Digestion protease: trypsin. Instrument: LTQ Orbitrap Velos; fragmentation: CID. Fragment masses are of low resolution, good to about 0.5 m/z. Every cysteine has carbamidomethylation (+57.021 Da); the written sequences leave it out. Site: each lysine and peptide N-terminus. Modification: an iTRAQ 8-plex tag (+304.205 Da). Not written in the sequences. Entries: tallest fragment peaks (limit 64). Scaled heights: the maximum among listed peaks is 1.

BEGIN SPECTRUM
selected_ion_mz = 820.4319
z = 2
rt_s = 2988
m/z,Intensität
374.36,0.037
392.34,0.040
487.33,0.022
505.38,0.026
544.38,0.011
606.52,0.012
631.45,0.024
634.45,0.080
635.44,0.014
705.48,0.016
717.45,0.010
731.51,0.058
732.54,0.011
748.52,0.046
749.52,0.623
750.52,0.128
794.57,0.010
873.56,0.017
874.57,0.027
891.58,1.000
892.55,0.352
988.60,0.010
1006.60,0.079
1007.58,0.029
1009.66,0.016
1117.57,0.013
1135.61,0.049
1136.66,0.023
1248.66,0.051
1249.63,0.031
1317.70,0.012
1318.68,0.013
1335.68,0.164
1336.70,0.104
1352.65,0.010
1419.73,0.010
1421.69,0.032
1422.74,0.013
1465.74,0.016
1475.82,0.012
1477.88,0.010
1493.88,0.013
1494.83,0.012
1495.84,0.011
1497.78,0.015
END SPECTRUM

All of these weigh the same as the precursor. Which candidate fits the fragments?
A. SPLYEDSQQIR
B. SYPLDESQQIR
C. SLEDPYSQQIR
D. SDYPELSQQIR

SLEDPYSQQIR, choice C. Matching b and y ions: 7 for A, 8 for B, 14 for C and 8 for D.

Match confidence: very high
Annotated peaks: {"b1": 392.34, "b2-H2O": 487.33, "b2": 505.38, "y4": 544.38, "y5": 631.45, "b3": 634.45, "b3+i": 635.44, "b4-H2O": 731.51, "b4-H2O+i": 732.54, "b4": 749.52, "b4+i": 750.52, "y7-H2O": 873.56, "y7-NH3": 874.57, "y7": 891.58, "y7+i": 892.55, "y8-H2O": 988.60, "y8": 1006.60, "y8+i": 1007.58, "y9": 1135.61, "y9+i": 1136.66, "y10": 1248.66, "y10+i": 1249.63, "b9-NH3": 1335.68, "b9-NH3+i": 1336.70}